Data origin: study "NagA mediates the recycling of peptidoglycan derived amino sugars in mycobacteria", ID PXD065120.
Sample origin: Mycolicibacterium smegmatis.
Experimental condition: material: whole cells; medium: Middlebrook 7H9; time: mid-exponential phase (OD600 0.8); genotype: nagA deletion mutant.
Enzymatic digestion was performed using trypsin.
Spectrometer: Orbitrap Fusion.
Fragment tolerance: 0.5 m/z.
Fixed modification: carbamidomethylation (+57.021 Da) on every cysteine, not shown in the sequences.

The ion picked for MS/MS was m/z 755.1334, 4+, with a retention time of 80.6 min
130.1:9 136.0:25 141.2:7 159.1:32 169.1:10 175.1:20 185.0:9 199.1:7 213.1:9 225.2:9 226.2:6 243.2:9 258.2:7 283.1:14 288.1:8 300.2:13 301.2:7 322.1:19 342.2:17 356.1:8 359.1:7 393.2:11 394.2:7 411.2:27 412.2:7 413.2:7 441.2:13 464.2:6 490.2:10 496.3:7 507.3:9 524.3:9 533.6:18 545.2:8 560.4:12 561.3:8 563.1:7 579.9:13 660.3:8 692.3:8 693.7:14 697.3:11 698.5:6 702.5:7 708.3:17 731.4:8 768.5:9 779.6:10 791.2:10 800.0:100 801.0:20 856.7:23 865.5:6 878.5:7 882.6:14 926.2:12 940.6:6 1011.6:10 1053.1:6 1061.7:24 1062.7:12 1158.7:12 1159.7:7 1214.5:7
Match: TGYVAAFSVPANQLPDEVFENAHSGIKR (0.99)
Modified residues: none | Calculated monoisotopic mass: 3016.5043 Da | Error: +0.1 ppm | Intensity explained: 50% | Cleavages seen: 12 of 27 | Source protein: Long-chain-fatty-acid--AMP ligase FadD32 (fadD32, A0R618) | Residues: 513-540 | Observed mass: 3016.504 Da | Residues whose order the peaks leave open: T1-G2, V4-V9, P10-Q13, P15-V18, S24-K27
What each peak is: y1 at 175.1, y5 at 560.4, y6 at 697.3, y7 at 768.5, y8 at 882.6, y9 at 1011.6, y10 at 1158.7, y10++ at 579.9, y14++ at 800.0, y14+++ at 533.6, y15++ at 856.7, y19++ at 1061.7, y19+++ at 708.3, b2 at 159.1, b3 at 322.1, y8-NH3 at 865.5, b2-H2O at 141.2, b6-H2O at 545.2, b9-H2O at 878.5, imm. Y at 136.0, y6 isotope at 698.5, y10 isotope at 1159.7